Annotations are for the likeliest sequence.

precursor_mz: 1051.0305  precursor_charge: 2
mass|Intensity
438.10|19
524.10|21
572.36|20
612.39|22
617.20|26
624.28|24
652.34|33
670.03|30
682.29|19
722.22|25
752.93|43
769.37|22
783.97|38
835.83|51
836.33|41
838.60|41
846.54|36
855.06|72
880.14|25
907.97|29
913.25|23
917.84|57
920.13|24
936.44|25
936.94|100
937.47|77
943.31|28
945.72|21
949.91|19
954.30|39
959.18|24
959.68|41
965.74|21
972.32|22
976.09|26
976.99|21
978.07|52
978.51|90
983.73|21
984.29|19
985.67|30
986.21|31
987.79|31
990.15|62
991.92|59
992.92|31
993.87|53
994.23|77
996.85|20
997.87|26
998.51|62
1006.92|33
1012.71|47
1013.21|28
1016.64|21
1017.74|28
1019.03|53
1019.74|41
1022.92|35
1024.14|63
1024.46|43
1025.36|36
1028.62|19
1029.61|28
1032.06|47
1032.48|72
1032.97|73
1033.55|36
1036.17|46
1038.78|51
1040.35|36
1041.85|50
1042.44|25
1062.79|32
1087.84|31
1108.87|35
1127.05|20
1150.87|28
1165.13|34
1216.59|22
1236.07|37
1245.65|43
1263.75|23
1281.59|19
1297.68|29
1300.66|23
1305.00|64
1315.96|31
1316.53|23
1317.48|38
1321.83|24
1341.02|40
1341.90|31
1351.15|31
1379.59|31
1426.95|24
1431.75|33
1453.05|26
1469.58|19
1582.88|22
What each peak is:
769.37 b8-NH3
846.54 y8
959.68 y9
1041.85 precursor-H2O++
1216.59 y11
1297.68 y12-H2O
1582.88 y15-NH3
Ranked matches:
1. SVEDANAVVEKLNGNTVEGR, 80%
Precursor neutral mass: 2100.046 Da

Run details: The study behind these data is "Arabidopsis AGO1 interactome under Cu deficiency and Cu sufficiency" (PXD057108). Organism(s): Arabidopsis thaliana. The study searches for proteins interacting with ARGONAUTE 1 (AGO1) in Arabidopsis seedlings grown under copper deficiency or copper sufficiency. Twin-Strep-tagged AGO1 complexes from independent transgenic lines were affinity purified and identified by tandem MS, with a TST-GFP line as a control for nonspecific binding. The sample: strain: Col-0; material: seedlings; time: 12 days growth; extract: Strep-Tactin affinity purification of TST-AGO1 complexes. The proteins underwent trypsin digestion. How were the spectra acquired? On Orbitrap Fusion, using CID. Low-resolution MS/MS; allow 0.5 m/z on fragment masses.